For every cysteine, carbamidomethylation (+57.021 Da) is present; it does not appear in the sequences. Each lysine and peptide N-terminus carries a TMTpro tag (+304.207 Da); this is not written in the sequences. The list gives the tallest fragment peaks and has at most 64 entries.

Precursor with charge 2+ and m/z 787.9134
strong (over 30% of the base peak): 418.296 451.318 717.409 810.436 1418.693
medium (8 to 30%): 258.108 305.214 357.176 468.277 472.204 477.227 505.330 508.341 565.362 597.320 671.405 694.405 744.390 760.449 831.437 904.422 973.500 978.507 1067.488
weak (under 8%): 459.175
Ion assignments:
451.32 y(1) +K
508.34 y(2) +G
671.41 y(3) +Y
831.44 y(4) +C
978.51 y(5) +F
468.28 b(1) +Y
597.32 b(2) +E
744.39 b(3) +F
904.42 b(4) +C
1067.49 b(5) +Y
305.21 tag ion
Possible identities:
1. YEFCYGK (0.99)
Molecular formula: C61[13C]14H109N11[15N]4O19S
Mass error: +1.7 ppm
Matched intensity: 28%
Bonds covered: 6 of 6
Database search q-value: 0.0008
Protein match: Endoplasmic reticulum lectin 1 (ERLEC1, Q96DZ1)
Organism: Homo sapiens
Precursor neutral mass: 1573.812 Da

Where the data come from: Derived from Homo sapiens. Sample conditions: run type: fraction series; extract: whole proteome (no phospho-enrichment); tmt channels: vehicle (DMSO) or ALK inhibitor (AL1), monoculture or coculture with fibroblasts, 4 replicates each; fraction: 18. The proteins had been digested by trypsin. Mass spectrometer used: Q Exactive.